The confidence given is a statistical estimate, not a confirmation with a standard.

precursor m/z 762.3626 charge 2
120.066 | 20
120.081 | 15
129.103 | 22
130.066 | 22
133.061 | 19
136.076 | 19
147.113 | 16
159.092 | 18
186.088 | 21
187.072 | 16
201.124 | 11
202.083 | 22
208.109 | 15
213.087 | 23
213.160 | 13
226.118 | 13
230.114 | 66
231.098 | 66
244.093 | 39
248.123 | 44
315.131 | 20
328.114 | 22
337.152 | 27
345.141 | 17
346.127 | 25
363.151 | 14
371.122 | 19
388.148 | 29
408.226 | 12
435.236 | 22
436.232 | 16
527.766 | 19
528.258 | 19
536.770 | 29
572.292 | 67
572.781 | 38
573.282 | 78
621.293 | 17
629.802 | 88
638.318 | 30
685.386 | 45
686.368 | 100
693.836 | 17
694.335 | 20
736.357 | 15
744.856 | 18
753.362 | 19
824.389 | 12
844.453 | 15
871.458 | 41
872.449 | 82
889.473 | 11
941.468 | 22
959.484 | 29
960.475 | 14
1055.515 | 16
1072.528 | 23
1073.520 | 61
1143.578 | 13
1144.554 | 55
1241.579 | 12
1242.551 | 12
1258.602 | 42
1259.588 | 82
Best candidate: QPQVHLWSNADQT (probable, 90%)
Backbone bonds with an ion: 5 of 12
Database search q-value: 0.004
Protein: probable leucine aminopeptidase 2 (lap2, Q2ULM2)
Measured neutral mass: 1522.711 Da
Order not shown by the fragments: Q1-P2, Q3-W7, S8-A10
Fragment ions: 120.066 is y1, 159.092 is W immonium, 186.088 is int(NA), 187.072 is int(AD), 202.083 is int(SN), 208.109 is b2-H2O, 226.118 is b2, 230.114 is y2-H2O, 231.098 is y2-NH3, 244.093 is int(DQ), 248.123 is y2, 315.131 is int(ADQ), 337.152 is b3-NH3, 345.141 is y3-H2O, 346.127 is y3-NH3, 363.151 is y3, 388.148 is int(SNAD), 435.236 is b4-H2O, 436.232 is b7-H2O 2+, 536.770 is b9-H2O 2+, 572.292 is b5-H2O, 572.781 is b10-NH3 2+, 573.282 is b5-NH3, 629.802 is b11-H2O 2+, 685.386 is b6-H2O, 686.368 is b6-NH3, 693.836 is b12-H2O 2+, 694.335 is b12-NH3 2+, 753.362 is p-H2O 2+, 871.458 is b7-H2O, 872.449 is b7-NH3, 889.473 is b7, 959.484 is b8-NH3, 1072.528 is b9-H2O, 1073.520 is b9-NH3, 1143.578 is b10-H2O, 1144.554 is b10-NH3, 1258.602 is b11-H2O, 1259.588 is b11-NH3

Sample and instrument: The study's record names Lathyrus oleraceus and Aspergillus oryzae RIB40. Aqueous extracts of colonized peas; SDC lysis, TCEP/CAA reduction-alkylation, Lys-C/trypsin digestion, C18 cleanup; nanoLC C18 85 min gradient, Orbitrap Exploris 480 DDA HCD, technical triplicates. The sample: material: aqueous extract of colonized pea; time: 7 days; medium: whole yellow pea (solid-state fermentation). Peptides were generated by digestion with trypsin. The spectra were recorded on Orbitrap Exploris 480.